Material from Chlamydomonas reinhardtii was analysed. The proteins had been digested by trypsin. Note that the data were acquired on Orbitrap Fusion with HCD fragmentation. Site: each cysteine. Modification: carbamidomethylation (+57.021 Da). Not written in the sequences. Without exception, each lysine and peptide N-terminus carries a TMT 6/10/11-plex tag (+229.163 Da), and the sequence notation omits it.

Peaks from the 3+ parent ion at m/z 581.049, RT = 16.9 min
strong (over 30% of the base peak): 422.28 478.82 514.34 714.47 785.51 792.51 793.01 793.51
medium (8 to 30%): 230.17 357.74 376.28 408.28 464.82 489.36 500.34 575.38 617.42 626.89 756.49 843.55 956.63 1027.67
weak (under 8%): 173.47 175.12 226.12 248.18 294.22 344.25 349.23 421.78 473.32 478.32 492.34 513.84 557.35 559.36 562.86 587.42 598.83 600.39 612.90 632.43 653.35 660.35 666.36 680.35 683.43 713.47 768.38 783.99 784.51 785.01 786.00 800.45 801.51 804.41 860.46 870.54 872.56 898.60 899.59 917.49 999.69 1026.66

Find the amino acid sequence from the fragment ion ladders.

For precursor m/z 581.049 and charge 3+: neutral mass 1740.125 Da.

Take water plus a proton (19.018) as the start and read the y series from the C-terminus:
y1 376.28: +357.26 = K(+229.16)
y2 489.36: +113.08 = L/I
y3 617.42: +128.06 = Q
y4 714.47: +97.05 = P
y5 785.51: +71.04 = A
y6 898.60: +113.09 = L/I
y7 1026.66: +128.06 = Q
MH+ minus the last y ion: 714.47 = possibly K(+229.16) + Q, after taking off the terminal +229.16

b ladder, starting at 1.007 for a proton, read from the N-terminus:
b? 843.55: +842.54 = unidentified residues
b? 956.63: +113.08 = L/I
b? 1027.67: +71.04 = A

These steps get as far as <714.47>QLAPQLK, leaving the gaps open. Leu and Ile weigh the same, so both are written L.

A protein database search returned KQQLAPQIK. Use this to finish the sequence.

714.47: [TMT6plex]-K[TMT6plex]Q, 714.479 by calculation
The whole peptide comes to 1740.123 Da, against 1740.125 measured.

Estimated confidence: high
Fragment ions: y1 at 376.28; y2 at 489.36; y3 at 617.42; y4 at 714.47; y4++ at 357.74; y5 at 785.51; y6 at 898.60; y7 at 1026.66; b1++ at 294.22; b3 at 843.55; b3++ at 422.28; b4 at 956.63; b4++ at 478.82; b5 at 1027.67; b5++ at 514.34; b6++ at 562.86; b7++ at 626.89; b8++ at 683.43; y3-NH3 at 600.39; y4-NH3++ at 349.23; parent-NH3+++ at 575.38; internal-PQ at 226.12; cleaved tag at 230.17